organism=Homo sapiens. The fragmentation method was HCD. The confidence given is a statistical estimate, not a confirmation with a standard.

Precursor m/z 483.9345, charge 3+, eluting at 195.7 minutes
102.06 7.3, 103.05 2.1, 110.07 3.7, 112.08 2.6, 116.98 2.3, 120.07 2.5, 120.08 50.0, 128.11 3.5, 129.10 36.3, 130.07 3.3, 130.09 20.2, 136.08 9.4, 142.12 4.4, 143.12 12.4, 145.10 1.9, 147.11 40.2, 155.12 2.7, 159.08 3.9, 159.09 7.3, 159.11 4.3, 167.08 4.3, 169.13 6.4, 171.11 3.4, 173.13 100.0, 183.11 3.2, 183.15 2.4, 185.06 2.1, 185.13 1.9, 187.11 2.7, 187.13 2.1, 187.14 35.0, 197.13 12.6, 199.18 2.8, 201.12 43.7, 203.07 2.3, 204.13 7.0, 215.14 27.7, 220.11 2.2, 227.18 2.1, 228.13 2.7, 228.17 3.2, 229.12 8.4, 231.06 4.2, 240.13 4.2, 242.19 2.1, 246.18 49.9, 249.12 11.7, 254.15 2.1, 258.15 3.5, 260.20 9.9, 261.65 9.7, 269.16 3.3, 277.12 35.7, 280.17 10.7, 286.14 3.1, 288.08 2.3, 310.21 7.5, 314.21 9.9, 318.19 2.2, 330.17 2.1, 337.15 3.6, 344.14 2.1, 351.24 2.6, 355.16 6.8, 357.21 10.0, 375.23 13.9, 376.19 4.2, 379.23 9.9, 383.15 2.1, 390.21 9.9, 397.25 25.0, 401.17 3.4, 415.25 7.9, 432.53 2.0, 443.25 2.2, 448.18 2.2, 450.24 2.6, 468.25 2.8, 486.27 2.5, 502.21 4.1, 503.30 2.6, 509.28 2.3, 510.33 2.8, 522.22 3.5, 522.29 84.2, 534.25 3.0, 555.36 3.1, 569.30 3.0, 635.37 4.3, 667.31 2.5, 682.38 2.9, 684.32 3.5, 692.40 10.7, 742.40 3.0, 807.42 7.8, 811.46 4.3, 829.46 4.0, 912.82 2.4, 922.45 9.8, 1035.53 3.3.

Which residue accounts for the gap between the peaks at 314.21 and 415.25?
The gap amounts to 101.04; the matching residue is threonine (T) at residue mass 101.05.

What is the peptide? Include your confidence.
SILTIDDGIFEVK
Estimated probability: 99%

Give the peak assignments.
102.06 immonium E | 120.08 immonium F | 129.10 y1-H2O+ | 130.09 y1-NH3+ | 143.12 internal-GI-CO | 147.11 y1+ | 171.11 internal-GI | 173.13 a2+ | 183.11 b2-H2O+ | 187.14 internal-LT-CO | 197.13 internal-LT-H2O | 199.18 internal-IL-CO | 201.12 b2+ | 203.07 internal-DD-CO | 215.14 internal-LT | 227.18 internal-IL | 228.17 y2-H2O+ | 229.12 internal-ID | 231.06 internal-DD | 246.18 y2+ | 249.12 internal-FE-CO | 261.65 y4++ | 277.12 internal-FE | 286.14 internal-DGI | 288.08 internal-DDG | 314.21 b3+ | 318.19 y5++ | 330.17 internal-TID | 344.14 internal-IDD | 357.21 y3-H2O+ | 375.23 y3+ | 376.19 internal-FEV | 397.25 b4-H2O+ | 401.17 internal-IDDG | 415.25 b4+ | 443.25 internal-LTID | 510.33 b5-H2O+ | 522.29 y4+ | 635.37 y5+ | 692.40 y6+ | 807.42 y7+ | 922.45 y8+ | 1035.53 y9+

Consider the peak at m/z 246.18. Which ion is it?
At m/z 246.18: y2+, corresponding to the last 2 residues (VK), charge 1+.

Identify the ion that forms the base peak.
m/z 173.13 represents a2+, namely the first 2 residues (SI), charge 1+, minus CO.

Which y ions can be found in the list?
y1, y2, y3, y4, y5, y6, y7, y8 and y9.